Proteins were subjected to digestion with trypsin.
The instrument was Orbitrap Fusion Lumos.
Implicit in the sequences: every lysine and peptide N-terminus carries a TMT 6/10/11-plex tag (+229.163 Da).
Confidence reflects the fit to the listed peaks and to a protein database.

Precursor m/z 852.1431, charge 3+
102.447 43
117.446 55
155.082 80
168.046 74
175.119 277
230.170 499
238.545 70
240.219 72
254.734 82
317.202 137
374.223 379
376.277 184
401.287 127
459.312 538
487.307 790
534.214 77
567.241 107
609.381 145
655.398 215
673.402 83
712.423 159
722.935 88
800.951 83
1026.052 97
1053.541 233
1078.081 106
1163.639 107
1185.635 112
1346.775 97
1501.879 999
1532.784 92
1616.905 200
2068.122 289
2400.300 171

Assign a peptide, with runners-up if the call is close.
SGLPAGPEN(deam)GVELSKEELIR (99%)

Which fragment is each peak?
155.082  int(GP)
175.119  y1
230.170  intact tag
317.202  b1
374.223  b2
401.287  y3
459.312  a3
487.307  b3
567.241  int(PAGPEN(deam))
655.398  b5
673.402  y9++
712.423  b6
722.935  y10++
1026.052  y17-NH3++
1053.541  b9
1501.879  y11
1616.905  y12
2068.122  y17

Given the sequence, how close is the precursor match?
Since the calculated m/z is 852.1425, the error works out to +0.7 ppm.

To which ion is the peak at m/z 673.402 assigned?
At m/z 673.402 the ion is y9++, which denotes the last 9 residues (ELSKEELIR), charge 2+.

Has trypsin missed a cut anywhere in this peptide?
1, namely after K15.